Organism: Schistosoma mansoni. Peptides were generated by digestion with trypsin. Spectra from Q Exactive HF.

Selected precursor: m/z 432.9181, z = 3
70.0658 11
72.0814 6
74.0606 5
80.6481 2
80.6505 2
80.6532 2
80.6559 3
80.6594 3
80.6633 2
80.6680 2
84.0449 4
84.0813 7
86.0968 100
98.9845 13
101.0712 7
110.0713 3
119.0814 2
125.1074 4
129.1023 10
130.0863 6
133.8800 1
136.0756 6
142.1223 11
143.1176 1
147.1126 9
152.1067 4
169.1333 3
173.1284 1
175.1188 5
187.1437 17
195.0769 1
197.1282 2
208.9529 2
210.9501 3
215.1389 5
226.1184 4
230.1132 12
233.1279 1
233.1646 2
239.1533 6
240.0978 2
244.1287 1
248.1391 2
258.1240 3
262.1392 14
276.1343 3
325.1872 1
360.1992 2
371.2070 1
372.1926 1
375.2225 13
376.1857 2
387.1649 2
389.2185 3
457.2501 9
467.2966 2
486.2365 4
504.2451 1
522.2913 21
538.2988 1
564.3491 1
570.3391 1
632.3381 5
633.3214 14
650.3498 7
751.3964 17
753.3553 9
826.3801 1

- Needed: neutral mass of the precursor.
  Neutral mass = 3 × (m/z − 1.00728) = 1295.732 Da.

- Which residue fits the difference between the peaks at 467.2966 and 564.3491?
  That is a gap of 97.0525, so it matches proline (P) (residue mass 97.0528).

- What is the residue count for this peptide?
  11 residues.

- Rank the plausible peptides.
    KLPQPYLPANR, 0.98

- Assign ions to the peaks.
  70.0658	immonium P
84.0449	immonium Q-NH3
84.0813	immonium K-NH3
86.0968	immonium L/I
101.0712	immonium Q
136.0756	immonium Y
175.1188	y1
360.1992	y3
457.2501	y4
467.2966	b4
486.2365	int PQPY
564.3491	b5
570.3391	y5
Probable co-eluting peptide: LTQFLDK (2+), giving y1 147.1126, b2 215.1389, y2 262.1392, y3 375.2225, y4 522.2913, y5 650.3498, y6 751.3964